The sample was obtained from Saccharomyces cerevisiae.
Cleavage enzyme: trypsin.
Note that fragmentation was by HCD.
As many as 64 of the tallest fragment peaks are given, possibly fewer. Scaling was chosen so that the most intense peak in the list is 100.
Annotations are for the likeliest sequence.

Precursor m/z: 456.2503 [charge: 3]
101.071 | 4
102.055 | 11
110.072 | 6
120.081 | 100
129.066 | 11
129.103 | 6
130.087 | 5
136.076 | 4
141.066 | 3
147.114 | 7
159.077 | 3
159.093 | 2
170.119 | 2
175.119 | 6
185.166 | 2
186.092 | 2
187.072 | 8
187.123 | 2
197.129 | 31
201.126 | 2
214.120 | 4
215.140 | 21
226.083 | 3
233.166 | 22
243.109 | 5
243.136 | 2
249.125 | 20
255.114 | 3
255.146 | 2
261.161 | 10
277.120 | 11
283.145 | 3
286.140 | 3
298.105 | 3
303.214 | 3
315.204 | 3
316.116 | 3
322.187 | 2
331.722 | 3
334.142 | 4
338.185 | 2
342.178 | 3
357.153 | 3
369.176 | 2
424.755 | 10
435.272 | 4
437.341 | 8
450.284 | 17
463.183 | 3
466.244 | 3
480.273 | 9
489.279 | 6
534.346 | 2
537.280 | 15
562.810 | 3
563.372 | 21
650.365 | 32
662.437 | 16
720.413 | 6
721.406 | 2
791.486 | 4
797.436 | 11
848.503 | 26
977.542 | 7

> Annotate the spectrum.
imm(F) = 120.081 | y(7) = 848.503 | internal IF-CO = 233.166 | y(4) = 563.372 | a(2) = 215.140 | internal FE-CO = 249.125 | y(3) = 450.284 | y(5) = 662.437 | internal FE = 277.120 | a(1) = 102.055 | internal IF = 261.161 | y(7)²⁺ = 424.755 | y(8)-H2O²⁺ = 480.273 | internal EG = 187.072 | y(1) = 147.114 | y(8) = 977.542 | y(1)-H2O = 129.103 | y(8)²⁺ = 489.279 | y(1)-NH3 = 130.087 | y(6) = 791.486 | internal FEG = 334.142 | y(5)²⁺ = 331.722 | internal EGE = 316.116 | y(9)²⁺ = 562.810 | internal GEV = 286.140 | y(2) = 303.214 | internal EG-CO = 159.077 | internal EGE-H2O = 298.105 | internal FEGE = 463.183 | b(2) = 243.136

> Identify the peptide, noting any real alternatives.
EIFEGEVIFRK
Probability correct: 90%
Alternative assignments: -

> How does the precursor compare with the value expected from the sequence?
The expected m/z is 456.2504, making the error -0.1 ppm.

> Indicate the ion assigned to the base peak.
Assignment for m/z 120.081: imm(F), i.e. the immonium ion of phenylalanine.